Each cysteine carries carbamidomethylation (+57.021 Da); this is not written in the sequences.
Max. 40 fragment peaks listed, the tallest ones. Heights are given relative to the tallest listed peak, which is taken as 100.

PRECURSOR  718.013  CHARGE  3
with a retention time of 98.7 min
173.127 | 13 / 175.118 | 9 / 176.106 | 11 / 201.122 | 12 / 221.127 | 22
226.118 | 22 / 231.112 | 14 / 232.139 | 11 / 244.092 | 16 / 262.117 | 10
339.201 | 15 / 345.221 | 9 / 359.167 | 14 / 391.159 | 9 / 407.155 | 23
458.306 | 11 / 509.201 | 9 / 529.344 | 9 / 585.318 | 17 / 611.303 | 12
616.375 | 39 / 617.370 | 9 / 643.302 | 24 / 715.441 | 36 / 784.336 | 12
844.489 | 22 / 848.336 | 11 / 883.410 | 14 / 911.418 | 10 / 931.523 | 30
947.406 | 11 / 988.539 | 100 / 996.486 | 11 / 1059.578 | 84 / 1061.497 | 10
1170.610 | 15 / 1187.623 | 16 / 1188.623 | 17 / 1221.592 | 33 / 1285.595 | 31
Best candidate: VTFNEYLPQLVEQCHM(+15.99)K (90%)
Calculated mass: 2151.0129 Da | Share of listed intensity explained: 23% | Backbone bonds with an ion: 4 of 16 | Source protein: protein-glutamine gamma-glutamyltransferase (MEDL_66631, A0A8S3VN96)
Annotation:
173.127 | 13 a2 / 175.118 | 9 ? / 176.106 | 11 ? / 201.122 | 12 b2 / 221.127 | 22 ?
226.118 | 22 ? / 231.112 | 14 ? / 232.139 | 11 ? / 244.092 | 16 ? / 262.117 | 10 ?
339.201 | 15 ? / 345.221 | 9 ? / 359.167 | 14 ? / 391.159 | 9 ? / 407.155 | 23 ?
458.306 | 11 ? / 509.201 | 9 ? / 529.344 | 9 ? / 585.318 | 17 ? / 611.303 | 12 y10-CH4SO^2
616.375 | 39 ? / 617.370 | 9 ? / 643.302 | 24 y10^2 / 715.441 | 36 ? / 784.336 | 12 y6-CH4SO
844.489 | 22 ? / 848.336 | 11 y6 / 883.410 | 14 y7-CH4SO / 911.418 | 10 ? / 931.523 | 30 ?
947.406 | 11 y7 / 988.539 | 100 ? / 996.486 | 11 y8-CH4SO / 1059.578 | 84 ? / 1061.497 | 10 ?
1170.610 | 15 ? / 1187.623 | 16 ? / 1188.623 | 17 ? / 1221.592 | 33 y10-CH4SO / 1285.595 | 31 y10

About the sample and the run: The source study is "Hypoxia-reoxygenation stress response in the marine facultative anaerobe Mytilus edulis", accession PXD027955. The sample comes from Mytilus edulis. The proteins underwent trypsin digestion. The instrument was Q Exactive.